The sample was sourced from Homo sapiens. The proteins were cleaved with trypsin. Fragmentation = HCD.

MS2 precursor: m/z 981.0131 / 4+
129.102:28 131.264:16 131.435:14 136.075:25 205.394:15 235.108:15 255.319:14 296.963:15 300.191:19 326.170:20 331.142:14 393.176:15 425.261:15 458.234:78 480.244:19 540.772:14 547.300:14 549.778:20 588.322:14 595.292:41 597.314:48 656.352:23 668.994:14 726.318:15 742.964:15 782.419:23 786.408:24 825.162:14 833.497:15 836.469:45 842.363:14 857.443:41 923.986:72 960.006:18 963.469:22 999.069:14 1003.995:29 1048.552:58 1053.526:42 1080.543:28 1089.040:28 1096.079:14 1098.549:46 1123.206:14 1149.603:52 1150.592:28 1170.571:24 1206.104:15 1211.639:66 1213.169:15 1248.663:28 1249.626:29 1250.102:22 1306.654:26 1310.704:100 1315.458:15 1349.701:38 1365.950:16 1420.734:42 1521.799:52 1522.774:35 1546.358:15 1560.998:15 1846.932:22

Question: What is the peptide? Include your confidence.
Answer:
1) [+43.0058]-VGTETVRAPGSLVISAYAVC[+57.0215]PDITATVTPDLKHPEGR: very high, 99%

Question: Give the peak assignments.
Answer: 1310.704 [b13]; 458.234 [y4]; 923.986 [y17^2]; 1211.639 [b12]; 1048.552 [y9]; 1521.799 [y14]; 1149.603 [y10]; 597.314 [b12-H2O^2]; 1098.549 [b11]; 836.469 [y7]; 1053.526 [y19^2]; 1420.734 [y13]; 857.443 [b8]; 595.292 [y5]; 1349.701 [y12]; 1003.995 [y18^2]; 1249.626 [y23^2]; 1248.663 [y11]; 1080.543 [b11-H2O]; 1089.040 [y20^2]; 136.075 [imm Y]; 786.408 [b7]; 1170.571 [y21^2]; 782.419 [b16-H2O^2]; 1846.932 [y17]; 326.170 [PDI internal]; 549.778 [b11^2]; 300.191 [SLV internal]; 235.108 [AY internal]; 393.176 [SAYA internal]; 1206.104 [y22^2]; 540.772 [b11-H2O^2]; 331.142 [AVC[+57.0215] internal]

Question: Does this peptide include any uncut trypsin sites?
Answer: The missed-cleavage count is 2, with no cut after R7 and K32.

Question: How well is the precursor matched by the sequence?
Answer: Since the calculated m/z is 981.0098, the error works out to +3.3 ppm.

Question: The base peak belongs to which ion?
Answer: At m/z 1310.704 the ion is b13, which denotes the first 13 residues (VGTETVRAPGSLV), charge 1+.